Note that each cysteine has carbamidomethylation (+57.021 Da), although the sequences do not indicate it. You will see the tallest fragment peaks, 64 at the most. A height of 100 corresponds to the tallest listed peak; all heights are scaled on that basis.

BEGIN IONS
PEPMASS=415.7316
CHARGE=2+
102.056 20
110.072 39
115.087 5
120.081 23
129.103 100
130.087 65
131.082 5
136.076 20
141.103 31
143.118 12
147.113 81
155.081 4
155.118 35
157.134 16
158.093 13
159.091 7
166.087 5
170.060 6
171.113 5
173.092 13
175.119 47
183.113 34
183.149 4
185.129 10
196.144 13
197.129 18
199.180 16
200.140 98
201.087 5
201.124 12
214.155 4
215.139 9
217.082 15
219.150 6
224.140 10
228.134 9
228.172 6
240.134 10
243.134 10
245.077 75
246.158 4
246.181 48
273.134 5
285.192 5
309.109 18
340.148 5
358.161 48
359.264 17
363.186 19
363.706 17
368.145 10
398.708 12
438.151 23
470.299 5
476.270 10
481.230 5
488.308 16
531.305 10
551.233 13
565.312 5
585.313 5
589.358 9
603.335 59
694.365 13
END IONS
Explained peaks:
- imm. E, 102.056
- y(1)-H2O+, 129.103
- y(1)-NH3+, 130.087
- y(1)+, 147.113
- a(2)+, 200.140
- b(2)+, 228.134
- y(2)-H2O+, 228.172
- y(2)+, 246.181
- int. IDE-H2O, 340.148
- int. IDE, 358.161
- y(3)+, 359.264
- y(4)-H2O+, 470.299
- y(4)+, 488.308
- y(5)+, 603.335
Peptide: NIDELVK
Match probability: 0.90
Modifications: none
Formula: C36H63N9O13
Calculated monoisotopic mass: 829.4545 Da
Cleavages seen: 5 of 6
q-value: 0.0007
Observed mass: 829.449 Da
Residues whose order the peaks leave open: N1-I2

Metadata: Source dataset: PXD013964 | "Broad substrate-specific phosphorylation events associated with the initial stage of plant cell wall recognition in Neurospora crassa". The sample derives from Neurospora crassa. Conditions of this sample: strain: FGSC 2489; genotype: wild type; medium: Vogel's salts, pre-grown on 2% sucrose; treatment: D-galacturonic acid + L-rhamnose; dose: 1 mM each; time: 2 minute. Proteins were cut into peptides with trypsin. The instrument in this experiment was Q Exactive.